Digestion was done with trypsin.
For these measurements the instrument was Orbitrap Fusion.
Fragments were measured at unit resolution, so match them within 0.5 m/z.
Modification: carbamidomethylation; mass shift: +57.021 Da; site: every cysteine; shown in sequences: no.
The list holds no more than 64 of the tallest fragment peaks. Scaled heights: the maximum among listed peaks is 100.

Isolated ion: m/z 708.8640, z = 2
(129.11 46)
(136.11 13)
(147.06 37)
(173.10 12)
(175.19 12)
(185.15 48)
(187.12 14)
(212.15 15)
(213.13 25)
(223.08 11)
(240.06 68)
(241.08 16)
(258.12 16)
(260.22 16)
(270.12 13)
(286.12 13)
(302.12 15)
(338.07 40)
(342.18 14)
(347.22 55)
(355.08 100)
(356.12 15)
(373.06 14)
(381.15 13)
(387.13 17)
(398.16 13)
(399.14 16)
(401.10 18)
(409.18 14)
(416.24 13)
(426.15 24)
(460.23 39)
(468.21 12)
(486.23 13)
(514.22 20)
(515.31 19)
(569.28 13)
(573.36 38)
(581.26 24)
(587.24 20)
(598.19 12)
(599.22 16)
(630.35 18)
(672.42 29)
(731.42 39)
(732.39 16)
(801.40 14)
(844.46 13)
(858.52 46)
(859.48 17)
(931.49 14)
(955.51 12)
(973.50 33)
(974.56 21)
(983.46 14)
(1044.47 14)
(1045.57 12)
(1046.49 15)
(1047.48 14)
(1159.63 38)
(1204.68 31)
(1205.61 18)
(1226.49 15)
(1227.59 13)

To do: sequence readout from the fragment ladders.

Neutral precursor mass: 1415.713 Da, from m/z 708.8640 at charge 2+.

Reading the y ions from the C-terminus, with water plus a proton (19.018) as the start:
y1 147.06: +128.04 = K/Q
y2 260.22: +113.16 = L/I
y3 347.22: +87.00 = S
y4 460.23: +113.01 = L/I
y5 573.36: +113.13 = L/I
y6 672.42: +99.06 = V
y7 801.40: +128.98 = E
y8 858.52: +57.12 = G
y9 973.50: +114.98 = D
y10 1044.47: +70.97 = A
y11 1159.63: +115.16 = D
Intact peptide (MH+) less the final y ion: 257.09 = a gap that could be A + W, or C(+57.02) + P, or E + K/Q, or R + T

Stepping through the b ions from the N-terminus, beginning from a proton (1.007):
b2 258.12: +257.11 = a gap that could be A + W, or C(+57.02) + P, or E + K/Q, or R + T
b3 373.06: +114.94 = D

Putting the steps together: <257.11>DADGEVLLSL(K/Q). This is not a full sequence. Read L as L or I.

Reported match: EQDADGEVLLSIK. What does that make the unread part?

EQ accounts for the 257.11 gap (calc. 257.101).
Peptide mass: 1415.714 Da (calculated).

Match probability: 0.99
Peak labels: 129.11 y1-H2O; 147.06 y1; 240.06 b2-H2O; 258.12 b2; 260.22 y2; 347.22 y3; 355.08 b3-H2O; 373.06 b3; 426.15 b4-H2O; 460.23 y4; 573.36 y5; 598.19 b6-H2O; 599.22 b6-NH3; 672.42 y6; 801.40 y7; 858.52 y8; 859.48 y8 isotope; 955.51 y9-H2O; 973.50 y9; 974.56 y9 isotope; 1044.47 y10; 1045.57 y10 isotope; 1159.63 y11